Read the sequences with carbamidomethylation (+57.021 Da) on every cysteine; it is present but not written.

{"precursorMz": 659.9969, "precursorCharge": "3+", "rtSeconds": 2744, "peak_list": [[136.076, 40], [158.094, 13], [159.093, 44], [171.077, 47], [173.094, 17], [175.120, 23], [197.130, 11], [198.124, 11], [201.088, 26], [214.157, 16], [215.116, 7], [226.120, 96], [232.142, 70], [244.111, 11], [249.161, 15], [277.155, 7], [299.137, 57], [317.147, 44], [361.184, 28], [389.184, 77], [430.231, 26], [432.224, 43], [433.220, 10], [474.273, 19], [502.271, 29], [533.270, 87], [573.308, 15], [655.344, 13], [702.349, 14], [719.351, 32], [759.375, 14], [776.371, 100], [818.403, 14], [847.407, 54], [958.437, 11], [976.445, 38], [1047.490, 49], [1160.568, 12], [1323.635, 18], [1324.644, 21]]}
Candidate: STQIPQYLAEAGWTAEGR
Match confidence: 99%
Molecular formula: C87H132N24O29
Calculated mass: 1976.9592 Da
Mass error: +4.9 ppm
Matched intensity: 95%
Bonds covered: 14 of 17
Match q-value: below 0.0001
Source protein: Probable ATP-dependent RNA helicase DHX35 (DHX35, Q9H5Z1)
Location: 84-101
Protein's organism: Homo sapiens
Fragment annotation: 776.371 -> y7, 226.120 -> internal PQ, 533.270 -> y5, 389.184 -> internal PQY, 232.142 -> y2, 299.137 -> b3-H2O, 847.407 -> y8, 1047.490 -> y10, 171.077 -> b2-H2O, 159.093 -> imm W, 317.147 -> b3, 432.224 -> y4, 136.076 -> imm Y, 976.445 -> y9, 719.351 -> y6, 502.271 -> internal IPQY, 361.184 -> y3, 430.231 -> b4, 201.088 -> internal AE, 175.120 -> y1, 1324.644 -> y12+i, 1323.635 -> y12, 173.094 -> internal TA, 573.308 -> internal PQYLA, 249.161 -> internal YL-CO, 818.403 -> b7, 702.349 -> internal PQYLAE, 158.094 -> y1-NH3, 655.344 -> b6, 1160.568 -> y11, 198.124 -> internal PQ-CO, 958.437 -> y9-H2O, 244.111 -> internal GW, 215.116 -> y2-NH3, 277.155 -> internal YL

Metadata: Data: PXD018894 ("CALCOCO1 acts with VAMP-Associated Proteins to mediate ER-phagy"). The sample comes from Homo sapiens. Recorded for this sample: strain: Flp-In T-REx HEK293; material: cell lysate; genotype: stable expression of EGFP-CALCOCO1; treatment: bait: EGFP-CALCOCO1; extract: GFP immunoprecipitate. Proteolysis was carried out with trypsin. Instrument used: Q Exactive. Fragmentation used: HCD.